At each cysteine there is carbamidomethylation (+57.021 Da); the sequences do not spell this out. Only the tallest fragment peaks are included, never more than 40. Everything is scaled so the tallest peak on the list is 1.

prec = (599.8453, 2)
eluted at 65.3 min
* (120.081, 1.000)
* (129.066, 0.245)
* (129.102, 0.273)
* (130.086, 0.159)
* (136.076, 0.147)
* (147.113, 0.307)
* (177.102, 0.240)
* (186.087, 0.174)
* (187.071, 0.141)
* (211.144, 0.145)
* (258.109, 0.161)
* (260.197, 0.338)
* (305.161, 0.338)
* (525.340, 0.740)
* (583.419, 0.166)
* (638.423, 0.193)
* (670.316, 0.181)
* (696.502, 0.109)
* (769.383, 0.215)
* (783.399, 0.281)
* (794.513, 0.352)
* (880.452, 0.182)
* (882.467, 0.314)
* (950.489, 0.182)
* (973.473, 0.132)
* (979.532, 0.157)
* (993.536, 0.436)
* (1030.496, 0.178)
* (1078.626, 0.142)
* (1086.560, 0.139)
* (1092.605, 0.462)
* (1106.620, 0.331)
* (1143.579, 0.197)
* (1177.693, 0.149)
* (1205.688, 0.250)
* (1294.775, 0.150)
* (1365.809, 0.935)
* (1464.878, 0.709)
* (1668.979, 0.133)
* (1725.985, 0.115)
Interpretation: ADAFGVLPPIAK
P(correct): 99%
PTMs: none
Molecular formula: C57H91N13O15
Monoisotopic mass: 1197.6758 Da
Precursor mass error: +0.2 ppm
Backbone bonds with an ion: 6 of 11
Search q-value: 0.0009
Measured neutral mass: 1197.676 Da
Explained peaks:
* (120.081, 1.000) [imm. F]
* (129.066, 0.245) [none]
* (129.102, 0.273) [y1-18]
* (130.086, 0.159) [y1-17]
* (136.076, 0.147) [none]
* (147.113, 0.307) [y1]
* (177.102, 0.240) [none]
* (186.087, 0.174) [none]
* (187.071, 0.141) [b2]
* (211.144, 0.145) [none]
* (258.109, 0.161) [b3]
* (260.197, 0.338) [none]
* (305.161, 0.338) [none]
* (525.340, 0.740) [y5]
* (583.419, 0.166) [none]
* (638.423, 0.193) [y6]
* (670.316, 0.181) [none]
* (696.502, 0.109) [none]
* (769.383, 0.215) [none]
* (783.399, 0.281) [none]
* (794.513, 0.352) [y8]
* (880.452, 0.182) [none]
* (882.467, 0.314) [none]
* (950.489, 0.182) [none]
* (973.473, 0.132) [none]
* (979.532, 0.157) [none]
* (993.536, 0.436) [none]
* (1030.496, 0.178) [none]
* (1078.626, 0.142) [none]
* (1086.560, 0.139) [none]
* (1092.605, 0.462) [none]
* (1106.620, 0.331) [none]
* (1143.579, 0.197) [none]
* (1177.693, 0.149) [none]
* (1205.688, 0.250) [none]
* (1294.775, 0.150) [none]
* (1365.809, 0.935) [none]
* (1464.878, 0.709) [none]
* (1668.979, 0.133) [none]
* (1725.985, 0.115) [none]

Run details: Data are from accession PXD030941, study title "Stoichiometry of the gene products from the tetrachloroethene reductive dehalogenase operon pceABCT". Proteins were proteolysed with trypsin. These spectra were measured on Orbitrap Exploris 480.